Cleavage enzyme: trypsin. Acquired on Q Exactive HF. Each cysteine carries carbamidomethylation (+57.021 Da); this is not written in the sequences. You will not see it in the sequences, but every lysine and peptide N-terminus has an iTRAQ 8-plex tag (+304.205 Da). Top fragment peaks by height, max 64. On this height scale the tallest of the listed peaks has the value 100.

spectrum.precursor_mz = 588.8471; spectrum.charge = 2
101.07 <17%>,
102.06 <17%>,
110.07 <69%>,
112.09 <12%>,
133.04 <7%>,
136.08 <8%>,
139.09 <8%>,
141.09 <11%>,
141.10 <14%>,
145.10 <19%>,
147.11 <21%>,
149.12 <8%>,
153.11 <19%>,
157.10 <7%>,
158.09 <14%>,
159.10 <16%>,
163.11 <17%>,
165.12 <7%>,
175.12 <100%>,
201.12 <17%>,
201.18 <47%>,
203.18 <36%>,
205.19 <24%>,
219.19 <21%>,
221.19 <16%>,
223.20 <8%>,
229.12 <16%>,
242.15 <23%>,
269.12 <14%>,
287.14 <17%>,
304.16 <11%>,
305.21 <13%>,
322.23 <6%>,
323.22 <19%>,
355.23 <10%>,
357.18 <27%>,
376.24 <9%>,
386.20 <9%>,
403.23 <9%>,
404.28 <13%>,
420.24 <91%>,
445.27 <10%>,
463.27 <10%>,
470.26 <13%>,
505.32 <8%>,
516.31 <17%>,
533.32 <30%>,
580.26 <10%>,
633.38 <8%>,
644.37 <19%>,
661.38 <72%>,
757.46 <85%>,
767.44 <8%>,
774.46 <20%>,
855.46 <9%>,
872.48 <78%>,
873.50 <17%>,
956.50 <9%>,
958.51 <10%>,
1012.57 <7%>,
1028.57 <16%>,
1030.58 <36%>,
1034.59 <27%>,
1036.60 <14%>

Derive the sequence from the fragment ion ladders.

The 2+ precursor at m/z 588.8471 corresponds to a neutral mass of 1175.680 Da.

y series read C-terminus first; origin at water plus a proton (19.018):
y1 175.12: +156.10 = R
y2 304.16: +129.04 = E
y3 403.23: +99.07 = V
y4 516.31: +113.08 = L/I
y5 644.37: +128.06 = Q
y6 757.46: +113.09 = L/I
Gap between the last y ion and the whole peptide (MH+): 419.23 = D with the terminal +304.21

From the N-terminus, the b series, with one proton (1.007) as its origin:
b1 420.24: +419.23 = D with the terminal +304.21
b2 533.32: +113.08 = L/I
b3 661.38: +128.06 = Q
b4 774.46: +113.08 = L/I
What remains between the final b ion and the whole peptide (MH+, less water)? 384.22 = a stretch that the mass alone does not identify

Answer: the peptide is DIQIVER, with calculated mass 1175.682 Da. These steps cannot tell L from I.

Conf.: secure
Annotated peaks:
- 101.07: imm Q
- 102.06: imm E
- 112.09: imm R-NH3
- 158.09: y1-NH3+
- 175.12: y1+
- 287.14: y2-NH3+
- 304.16: y2+
- 355.23: int. IQI
- 386.20: y3-NH3+
- 403.23: y3+
- 420.24: b1+
- 470.26: int. QIVE
- 505.32: a2+
- 516.31: y4+
- 533.32: b2+
- 633.38: a3+
- 644.37: y5+
- 661.38: b3+
- 757.46: y6+
- 774.46: b4+